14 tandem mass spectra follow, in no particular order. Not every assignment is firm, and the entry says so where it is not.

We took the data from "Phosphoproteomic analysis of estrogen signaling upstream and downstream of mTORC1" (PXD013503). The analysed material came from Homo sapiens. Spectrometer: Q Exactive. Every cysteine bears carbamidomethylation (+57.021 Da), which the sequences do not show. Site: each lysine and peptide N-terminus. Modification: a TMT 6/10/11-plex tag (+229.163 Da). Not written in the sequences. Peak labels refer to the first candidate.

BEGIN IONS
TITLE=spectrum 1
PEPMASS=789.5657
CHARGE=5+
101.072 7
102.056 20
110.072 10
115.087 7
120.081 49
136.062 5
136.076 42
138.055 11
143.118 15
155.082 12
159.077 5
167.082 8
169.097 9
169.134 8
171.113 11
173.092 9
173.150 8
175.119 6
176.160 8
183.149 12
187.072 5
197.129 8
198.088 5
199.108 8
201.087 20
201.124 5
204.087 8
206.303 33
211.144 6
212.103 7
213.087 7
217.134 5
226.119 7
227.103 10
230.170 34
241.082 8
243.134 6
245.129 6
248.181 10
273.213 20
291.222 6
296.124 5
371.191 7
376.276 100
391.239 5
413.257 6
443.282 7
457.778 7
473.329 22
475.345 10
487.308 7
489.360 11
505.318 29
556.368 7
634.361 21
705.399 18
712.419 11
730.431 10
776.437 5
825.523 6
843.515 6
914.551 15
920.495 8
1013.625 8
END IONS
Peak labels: none made
Best candidate: unknown

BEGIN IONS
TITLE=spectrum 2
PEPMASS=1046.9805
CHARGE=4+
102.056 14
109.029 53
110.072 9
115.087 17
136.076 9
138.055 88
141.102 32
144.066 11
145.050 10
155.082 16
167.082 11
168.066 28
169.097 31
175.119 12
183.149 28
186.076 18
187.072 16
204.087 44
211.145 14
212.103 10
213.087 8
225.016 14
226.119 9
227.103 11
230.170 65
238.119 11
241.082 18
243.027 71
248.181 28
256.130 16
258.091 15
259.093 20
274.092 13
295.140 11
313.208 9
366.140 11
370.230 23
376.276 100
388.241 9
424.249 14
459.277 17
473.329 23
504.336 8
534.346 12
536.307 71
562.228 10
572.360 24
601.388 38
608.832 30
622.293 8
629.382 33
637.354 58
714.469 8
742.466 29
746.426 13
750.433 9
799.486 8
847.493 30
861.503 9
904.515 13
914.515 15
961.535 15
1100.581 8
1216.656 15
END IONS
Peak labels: none made
Best candidate: no confident match

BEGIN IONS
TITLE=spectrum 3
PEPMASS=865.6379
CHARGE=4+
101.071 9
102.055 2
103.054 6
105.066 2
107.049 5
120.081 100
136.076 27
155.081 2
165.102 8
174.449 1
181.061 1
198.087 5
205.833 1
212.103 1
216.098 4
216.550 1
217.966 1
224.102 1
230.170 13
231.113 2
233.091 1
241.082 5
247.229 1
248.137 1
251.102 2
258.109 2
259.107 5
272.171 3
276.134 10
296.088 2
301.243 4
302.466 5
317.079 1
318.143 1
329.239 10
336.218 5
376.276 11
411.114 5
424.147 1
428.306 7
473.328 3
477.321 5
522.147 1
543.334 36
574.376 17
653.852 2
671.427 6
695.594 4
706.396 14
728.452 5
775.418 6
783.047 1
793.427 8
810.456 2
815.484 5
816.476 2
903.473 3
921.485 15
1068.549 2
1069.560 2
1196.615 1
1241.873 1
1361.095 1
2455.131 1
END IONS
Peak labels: none made
Best candidate: not identified

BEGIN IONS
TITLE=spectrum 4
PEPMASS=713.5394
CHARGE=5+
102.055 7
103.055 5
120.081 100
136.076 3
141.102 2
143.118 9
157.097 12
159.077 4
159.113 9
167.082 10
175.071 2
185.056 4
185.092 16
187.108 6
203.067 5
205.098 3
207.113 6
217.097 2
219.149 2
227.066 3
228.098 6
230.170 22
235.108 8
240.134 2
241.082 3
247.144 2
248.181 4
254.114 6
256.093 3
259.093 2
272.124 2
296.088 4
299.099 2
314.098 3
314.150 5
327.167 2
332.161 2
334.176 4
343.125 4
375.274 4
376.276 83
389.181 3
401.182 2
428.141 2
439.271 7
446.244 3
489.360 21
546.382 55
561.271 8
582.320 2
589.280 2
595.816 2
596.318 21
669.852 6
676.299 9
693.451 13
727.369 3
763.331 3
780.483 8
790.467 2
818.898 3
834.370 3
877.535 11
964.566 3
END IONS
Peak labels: none made
Best candidate: unknown

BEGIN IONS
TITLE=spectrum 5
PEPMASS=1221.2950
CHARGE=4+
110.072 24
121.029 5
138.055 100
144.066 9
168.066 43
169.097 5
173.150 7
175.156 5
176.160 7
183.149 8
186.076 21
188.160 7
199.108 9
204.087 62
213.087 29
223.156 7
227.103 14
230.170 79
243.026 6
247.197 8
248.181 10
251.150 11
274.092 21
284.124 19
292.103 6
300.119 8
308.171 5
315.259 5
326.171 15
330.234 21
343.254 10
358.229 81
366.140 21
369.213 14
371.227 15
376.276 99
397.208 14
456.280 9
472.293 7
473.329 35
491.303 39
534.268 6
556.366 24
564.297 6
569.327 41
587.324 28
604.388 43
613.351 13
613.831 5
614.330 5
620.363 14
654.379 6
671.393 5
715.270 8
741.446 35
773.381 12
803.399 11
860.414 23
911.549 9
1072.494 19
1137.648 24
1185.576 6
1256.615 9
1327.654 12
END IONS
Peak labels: none made
Best candidate: unidentified

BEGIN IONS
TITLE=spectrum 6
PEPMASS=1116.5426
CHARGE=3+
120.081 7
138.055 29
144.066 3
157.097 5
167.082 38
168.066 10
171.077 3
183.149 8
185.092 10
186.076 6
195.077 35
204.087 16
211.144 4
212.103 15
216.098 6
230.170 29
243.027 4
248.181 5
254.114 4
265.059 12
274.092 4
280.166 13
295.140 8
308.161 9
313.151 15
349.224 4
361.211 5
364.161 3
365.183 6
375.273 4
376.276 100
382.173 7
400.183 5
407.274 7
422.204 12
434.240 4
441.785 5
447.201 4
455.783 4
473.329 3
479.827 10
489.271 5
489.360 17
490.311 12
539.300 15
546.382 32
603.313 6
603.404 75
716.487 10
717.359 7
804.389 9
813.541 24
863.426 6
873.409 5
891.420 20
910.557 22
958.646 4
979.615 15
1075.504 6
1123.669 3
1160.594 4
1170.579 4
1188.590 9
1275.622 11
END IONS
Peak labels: 120.081 is F immonium, 157.097 is SP-CO internal, 167.082 is SP-H2O internal, 183.149 is PL-CO internal, 185.092 is SP internal, 211.144 is PL internal, 212.103 is PN internal, 216.098 is NT internal, 230.170 is intact tag, 265.059 is PS[Phospho] internal, 295.140 is PNT-H2O internal, 313.151 is PNT internal, 361.211 is b1+, 376.276 is y1+, 400.183 is SPNT internal, 407.274 is y6++, 441.785 is y7-H3PO4++, 489.271 is b2+, 489.360 is y2+, 490.311 is y8-H3PO4++, 539.300 is y8++, 546.382 is y3+, 603.313 is b3+, 603.404 is y4+, 716.487 is y5+, 717.359 is b4+, 804.389 is b5+, 813.541 is y6+, 863.426 is a6+, 873.409 is b6-H2O+, 891.420 is b6+, 979.615 is y8-H3PO4+, 1075.504 is b8+, 1123.669 is y10-H3PO4+, 1160.594 is a9+, 1170.579 is b9-H2O+, 1188.590 is b9+, 1275.622 is b10+
Best candidate: MQNNSSPSISPNTSFTSDGSPS[Phospho]PLGGIK selected as M+2 - firm
Theoretical neutral mass: 3344.6001 Da; Organism: Homo sapiens

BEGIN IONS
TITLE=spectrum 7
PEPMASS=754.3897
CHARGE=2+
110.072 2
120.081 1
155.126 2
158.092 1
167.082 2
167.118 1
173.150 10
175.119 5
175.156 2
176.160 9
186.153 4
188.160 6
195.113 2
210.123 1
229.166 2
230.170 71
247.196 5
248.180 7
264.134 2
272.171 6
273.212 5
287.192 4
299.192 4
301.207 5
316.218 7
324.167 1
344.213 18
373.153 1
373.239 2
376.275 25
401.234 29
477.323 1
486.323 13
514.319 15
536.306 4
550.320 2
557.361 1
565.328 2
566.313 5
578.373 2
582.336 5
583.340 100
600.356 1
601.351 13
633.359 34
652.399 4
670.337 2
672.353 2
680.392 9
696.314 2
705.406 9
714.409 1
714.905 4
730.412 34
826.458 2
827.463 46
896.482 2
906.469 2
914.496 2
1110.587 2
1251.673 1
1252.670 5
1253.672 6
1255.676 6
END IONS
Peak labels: 167.118 is PP-CO internal, 195.113 is PP internal, 230.170 is intact tag, 316.218 is a1+, 344.213 is b1+, 373.239 is a2+, 376.275 is y1+, 401.234 is b2+, 486.323 is a3+, 514.319 is b3+, 536.306 is y2+, 583.340 is b4-H3PO4+, 633.359 is y3+, 680.392 is b5-H3PO4+, 705.406 is prec-H3PO4++, 730.412 is y4+, 827.463 is y5+, 896.482 is y6-H3PO4+
Best candidate: NGLS[Phospho]PPPCK - firm
Theoretical neutral mass: 1506.7671 Da; Precursor error: -1.5 ppm; Organism: Homo sapiens

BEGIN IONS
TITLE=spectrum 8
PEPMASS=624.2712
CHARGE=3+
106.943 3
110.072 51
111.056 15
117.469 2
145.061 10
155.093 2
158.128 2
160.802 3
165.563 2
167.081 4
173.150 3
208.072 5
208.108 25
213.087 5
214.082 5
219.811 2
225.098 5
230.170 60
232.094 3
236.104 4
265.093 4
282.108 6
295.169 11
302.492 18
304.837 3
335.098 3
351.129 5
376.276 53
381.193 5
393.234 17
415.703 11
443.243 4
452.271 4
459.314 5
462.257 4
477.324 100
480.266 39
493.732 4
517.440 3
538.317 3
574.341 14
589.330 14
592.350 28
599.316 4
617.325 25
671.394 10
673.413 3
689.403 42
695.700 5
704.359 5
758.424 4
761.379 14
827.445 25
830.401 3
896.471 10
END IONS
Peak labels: 110.072 is H immonium, 145.061 is SG internal, 213.087 is PD internal, 225.098 is SH internal, 230.170 is intact tag, 376.276 is y1+, 381.193 is b5++, 393.234 is b1+, 415.703 is b6-H3PO4++, 452.271 is a2+, 459.314 is y2-H2O+, 462.257 is b2-H2O+, 477.324 is y2+, 480.266 is b2+, 574.341 is y3-H2O+, 589.330 is a3+, 592.350 is y3+, 599.316 is b3-H2O+, 617.325 is b3+, 671.394 is y4-H2O+, 689.403 is y4+, 704.359 is b4+, 758.424 is y5-H3PO4+, 761.379 is b5+, 830.401 is b6-H3PO4+
Best candidate: YSHSGS[Phospho]SS[Phospho]PDTK - fair or YSHSGSS[Phospho]S[Phospho]PDTK - speculative or YSHSGS[Phospho]S[Phospho]SPDTK - speculative
Organism: Homo sapiens

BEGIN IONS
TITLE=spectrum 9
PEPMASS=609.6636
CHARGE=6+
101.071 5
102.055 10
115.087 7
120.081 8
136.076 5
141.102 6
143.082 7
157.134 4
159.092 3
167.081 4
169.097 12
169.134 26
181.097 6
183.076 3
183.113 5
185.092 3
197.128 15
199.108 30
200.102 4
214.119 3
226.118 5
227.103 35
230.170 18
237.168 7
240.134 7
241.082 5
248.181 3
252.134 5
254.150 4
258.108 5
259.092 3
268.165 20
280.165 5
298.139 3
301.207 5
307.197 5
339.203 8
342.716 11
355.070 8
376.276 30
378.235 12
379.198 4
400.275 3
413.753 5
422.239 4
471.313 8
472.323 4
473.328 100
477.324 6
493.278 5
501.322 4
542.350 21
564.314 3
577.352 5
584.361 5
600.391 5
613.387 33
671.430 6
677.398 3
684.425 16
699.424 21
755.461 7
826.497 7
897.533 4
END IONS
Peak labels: none made
Best candidate: none found

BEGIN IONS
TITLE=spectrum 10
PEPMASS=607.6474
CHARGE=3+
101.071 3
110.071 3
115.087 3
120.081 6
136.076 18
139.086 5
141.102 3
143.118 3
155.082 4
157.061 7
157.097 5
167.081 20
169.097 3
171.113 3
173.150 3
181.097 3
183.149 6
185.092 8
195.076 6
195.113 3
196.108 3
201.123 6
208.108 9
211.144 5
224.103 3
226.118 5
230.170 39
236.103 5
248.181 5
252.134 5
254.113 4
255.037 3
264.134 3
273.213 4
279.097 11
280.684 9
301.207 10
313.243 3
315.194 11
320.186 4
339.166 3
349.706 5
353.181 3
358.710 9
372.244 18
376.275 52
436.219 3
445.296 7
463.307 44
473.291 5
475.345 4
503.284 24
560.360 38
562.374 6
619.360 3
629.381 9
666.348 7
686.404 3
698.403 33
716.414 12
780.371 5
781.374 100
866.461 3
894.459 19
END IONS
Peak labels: 136.076 is Y immonium, 157.097 is PS-CO internal, 167.081 is PS-H2O internal, 185.092 is PS internal, 201.123 is IS internal, 230.170 is intact tag, 255.037 is SS[Phospho] internal, 273.213 is a1+, 279.097 is YD internal, 280.684 is y3++, 301.207 is b1+, 315.194 is y4-H3PO4++, 358.710 is y5-H3PO4++, 372.244 is b2+, 376.275 is y1+, 445.296 is y2-H2O+, 463.307 is y2+, 503.284 is b3+, 560.360 is y3+, 629.381 is y4-H3PO4+, 666.348 is b4+, 716.414 is y5-H3PO4+, 781.374 is b5+, 866.461 is a6+, 894.459 is b6+
Best candidate: AAMYDIISS[Phospho]PSK - good
Theoretical neutral mass: 1819.9197 Da; Precursor error: +0.4 ppm; Organism: Homo sapiens

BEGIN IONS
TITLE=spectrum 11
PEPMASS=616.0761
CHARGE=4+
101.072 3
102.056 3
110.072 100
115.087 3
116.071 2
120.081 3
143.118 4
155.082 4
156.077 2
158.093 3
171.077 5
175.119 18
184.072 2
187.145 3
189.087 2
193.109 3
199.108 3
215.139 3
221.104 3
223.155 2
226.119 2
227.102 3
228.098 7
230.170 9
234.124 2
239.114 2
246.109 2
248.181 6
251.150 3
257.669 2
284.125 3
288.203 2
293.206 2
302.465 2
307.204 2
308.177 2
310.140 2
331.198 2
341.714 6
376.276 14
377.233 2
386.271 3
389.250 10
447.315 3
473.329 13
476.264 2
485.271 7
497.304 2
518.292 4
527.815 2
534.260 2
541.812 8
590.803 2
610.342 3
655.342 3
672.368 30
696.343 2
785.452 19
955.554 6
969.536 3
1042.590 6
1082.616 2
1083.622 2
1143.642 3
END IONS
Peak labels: none made
Best candidate: unassigned

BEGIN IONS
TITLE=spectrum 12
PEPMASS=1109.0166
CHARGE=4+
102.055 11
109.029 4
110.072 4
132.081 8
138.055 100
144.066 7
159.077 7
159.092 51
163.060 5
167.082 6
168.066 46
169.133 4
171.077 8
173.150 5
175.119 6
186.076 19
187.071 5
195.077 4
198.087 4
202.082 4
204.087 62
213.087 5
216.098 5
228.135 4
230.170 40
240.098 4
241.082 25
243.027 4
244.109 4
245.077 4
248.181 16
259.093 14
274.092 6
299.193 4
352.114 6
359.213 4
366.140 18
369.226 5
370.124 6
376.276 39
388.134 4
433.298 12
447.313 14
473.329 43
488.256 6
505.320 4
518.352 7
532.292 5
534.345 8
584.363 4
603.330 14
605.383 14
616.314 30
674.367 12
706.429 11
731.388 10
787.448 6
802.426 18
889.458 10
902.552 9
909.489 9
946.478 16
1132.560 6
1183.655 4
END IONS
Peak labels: none made
Best candidate: none found

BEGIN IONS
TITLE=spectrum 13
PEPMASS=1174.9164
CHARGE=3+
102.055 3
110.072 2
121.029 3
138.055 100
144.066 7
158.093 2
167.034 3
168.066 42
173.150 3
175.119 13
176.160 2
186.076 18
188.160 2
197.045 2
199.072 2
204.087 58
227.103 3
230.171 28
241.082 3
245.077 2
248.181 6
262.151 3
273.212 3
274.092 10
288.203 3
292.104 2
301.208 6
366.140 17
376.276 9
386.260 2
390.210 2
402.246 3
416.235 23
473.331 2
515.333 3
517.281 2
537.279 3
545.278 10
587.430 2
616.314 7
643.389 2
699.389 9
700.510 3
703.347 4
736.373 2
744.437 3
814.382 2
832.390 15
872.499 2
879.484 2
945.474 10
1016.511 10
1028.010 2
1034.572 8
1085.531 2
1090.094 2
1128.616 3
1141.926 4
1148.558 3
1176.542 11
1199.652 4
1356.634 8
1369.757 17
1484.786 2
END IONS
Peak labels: 102.055 is E immonium, 158.093 is y1-NH3+, 175.119 is y1+, 230.171 is intact tag, 273.212 is a1+, 288.203 is y2+, 301.208 is b1+, 402.246 is y3+, 416.235 is b2+, 515.333 is y4+, 517.281 is a3+, 545.278 is b3+, 616.314 is b4+, 643.389 is y5+, 699.389 is PKED internal, 703.347 is b5+, 744.437 is y6+, 814.382 is b6-H2O+, 832.390 is b6+, 872.499 is y7+, 945.474 is b7+, 1016.511 is b8+, 1028.010 is b15-H3PO4++, 1034.572 is y16++, 1128.616 is y9+, 1141.926 is prec-H3PO4+++, 1148.558 is a9+, 1176.542 is b9+, 1199.652 is y10+, 1356.634 is b11-H3PO4+, 1369.757 is y12+, 1484.786 is y13+
Best candidate: ADEASELACPT[Phospho]PKEDGLAQQQTQLNLR selected as M+1 - firm
Theoretical neutral mass: 3520.7275 Da; Organism: Homo sapiens

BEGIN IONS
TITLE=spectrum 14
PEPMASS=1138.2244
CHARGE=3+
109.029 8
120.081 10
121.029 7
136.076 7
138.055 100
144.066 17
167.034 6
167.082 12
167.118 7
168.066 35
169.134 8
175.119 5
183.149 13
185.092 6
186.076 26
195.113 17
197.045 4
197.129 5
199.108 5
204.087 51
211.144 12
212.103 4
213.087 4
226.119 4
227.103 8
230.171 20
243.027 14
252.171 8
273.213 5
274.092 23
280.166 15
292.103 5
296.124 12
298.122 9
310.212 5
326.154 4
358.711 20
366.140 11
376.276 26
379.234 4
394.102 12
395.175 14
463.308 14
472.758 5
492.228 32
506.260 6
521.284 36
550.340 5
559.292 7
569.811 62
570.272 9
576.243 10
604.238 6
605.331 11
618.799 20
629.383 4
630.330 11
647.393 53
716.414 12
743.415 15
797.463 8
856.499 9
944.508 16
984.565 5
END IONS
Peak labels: none made
Best candidate: unknown